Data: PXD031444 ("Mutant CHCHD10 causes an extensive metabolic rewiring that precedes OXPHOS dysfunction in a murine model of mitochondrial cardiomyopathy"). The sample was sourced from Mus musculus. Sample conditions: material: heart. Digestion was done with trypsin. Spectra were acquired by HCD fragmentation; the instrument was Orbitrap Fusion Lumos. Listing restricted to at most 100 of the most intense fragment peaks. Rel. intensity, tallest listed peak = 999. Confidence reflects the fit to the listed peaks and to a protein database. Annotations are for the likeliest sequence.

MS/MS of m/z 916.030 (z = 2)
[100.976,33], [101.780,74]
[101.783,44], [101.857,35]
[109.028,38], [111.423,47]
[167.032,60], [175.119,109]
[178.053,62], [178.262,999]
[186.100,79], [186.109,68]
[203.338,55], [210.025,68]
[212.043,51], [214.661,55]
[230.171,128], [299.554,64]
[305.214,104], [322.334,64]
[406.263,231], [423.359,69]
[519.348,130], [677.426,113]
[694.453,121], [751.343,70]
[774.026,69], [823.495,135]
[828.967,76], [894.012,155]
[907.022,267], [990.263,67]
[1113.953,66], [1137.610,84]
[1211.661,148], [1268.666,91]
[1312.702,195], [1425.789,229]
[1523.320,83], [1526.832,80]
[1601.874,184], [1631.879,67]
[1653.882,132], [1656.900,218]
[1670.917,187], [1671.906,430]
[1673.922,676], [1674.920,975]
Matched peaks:
m/z 907.02: precursor-H2O(2+)
m/z 406.26: b1
m/z 1425.79: y10
m/z 1312.70: y9
m/z 1211.66: y8
m/z 823.50: y4
m/z 519.35: b2
m/z 694.45: y3
m/z 175.12: y1
m/z 305.21: tag ion
m/z 828.97: b10(2+)
Possible peptides:
1) [+304.2071]-TLTGTTEESK[+304.2071]R | 0.99
Formula: C65[13C]14H137N17[15N]4O27; Calculated monoisotopic mass: 1830.0344 Da; Share of listed intensity explained: 23%; Cleavages seen: 6 of 10; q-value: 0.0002; Source protein: Collagen, type VI, alpha 3 (Col6a3, J3QQ16); Residues: 218-228; Observed mass: 1830.045 Da; Order not fixed by the main ion series: G4-E7, S9-K10